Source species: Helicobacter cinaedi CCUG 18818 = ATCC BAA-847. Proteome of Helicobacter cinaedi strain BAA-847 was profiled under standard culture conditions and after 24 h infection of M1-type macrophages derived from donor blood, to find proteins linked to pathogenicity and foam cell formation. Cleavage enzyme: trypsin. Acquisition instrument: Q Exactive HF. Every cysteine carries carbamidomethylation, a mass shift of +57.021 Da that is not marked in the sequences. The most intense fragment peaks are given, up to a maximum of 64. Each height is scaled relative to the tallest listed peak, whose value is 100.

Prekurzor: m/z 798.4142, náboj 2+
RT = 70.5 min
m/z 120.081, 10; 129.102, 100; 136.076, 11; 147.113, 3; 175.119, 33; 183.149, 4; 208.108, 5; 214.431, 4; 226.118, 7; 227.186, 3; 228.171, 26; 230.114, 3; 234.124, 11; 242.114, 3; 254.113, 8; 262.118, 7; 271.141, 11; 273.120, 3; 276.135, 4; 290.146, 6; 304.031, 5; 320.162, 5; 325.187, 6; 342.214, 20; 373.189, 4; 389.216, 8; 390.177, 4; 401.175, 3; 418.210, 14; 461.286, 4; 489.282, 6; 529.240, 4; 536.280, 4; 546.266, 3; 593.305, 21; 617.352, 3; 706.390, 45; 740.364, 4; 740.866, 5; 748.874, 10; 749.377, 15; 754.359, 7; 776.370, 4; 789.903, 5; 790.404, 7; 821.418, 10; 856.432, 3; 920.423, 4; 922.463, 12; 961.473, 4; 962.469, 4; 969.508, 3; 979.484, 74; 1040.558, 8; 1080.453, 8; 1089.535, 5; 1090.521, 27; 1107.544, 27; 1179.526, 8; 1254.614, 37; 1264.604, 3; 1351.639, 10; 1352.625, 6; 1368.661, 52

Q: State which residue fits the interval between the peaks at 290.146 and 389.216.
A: The gap amounts to 99.070; the matching residue is valine (V) at residue mass 99.068.

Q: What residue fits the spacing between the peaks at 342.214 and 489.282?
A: A residue mass of 147.068, that of phenylalanine (F), matches the observed gap of 147.068.

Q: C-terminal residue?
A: R, that is, arginine.

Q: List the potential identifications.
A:
- VKNFQGTDIGFVDR | 99%

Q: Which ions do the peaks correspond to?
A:
Imm-F 120.081
y_1 175.119
b_2 228.171
internal NF-CO 234.124
internal NF 262.118
y_2-NH3 273.120
internal FQ 276.135
y_2 290.146
b_3-NH3 325.187
b_3 342.214
y_3 389.216
internal NFQ 390.177
a_4 461.286
b_4 489.282
y_4 536.280
y_5 593.305
y_6 706.390
y_13-NH3^2 740.364
y_13-NH3^2 M+1 740.866
y_13^2 748.874
y_13^2 M+1 749.377
precursor-NH3^2 789.903
precursor-NH3^2 M+1 790.404
y_7 821.418
y_8 922.463
y_9-H2O 961.473
y_9-H2O M+1 962.469
y_9 979.484
y_10-H2O 1089.535
y_10-NH3 1090.521
y_10 1107.544
y_11 1254.614
y_12-NH3 1351.639
y_12 1368.661

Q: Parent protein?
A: Peptidyl-prolyl cis-trans isomerase D (HCBAA847_1903, A0AAI8MKC3), residues 395 to 408; number of other genes with the same peptide: 1.

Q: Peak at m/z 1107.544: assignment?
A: At m/z 1107.544: y_10, corresponding to the last 10 residues (QGTDIGFVDR), charge 1+.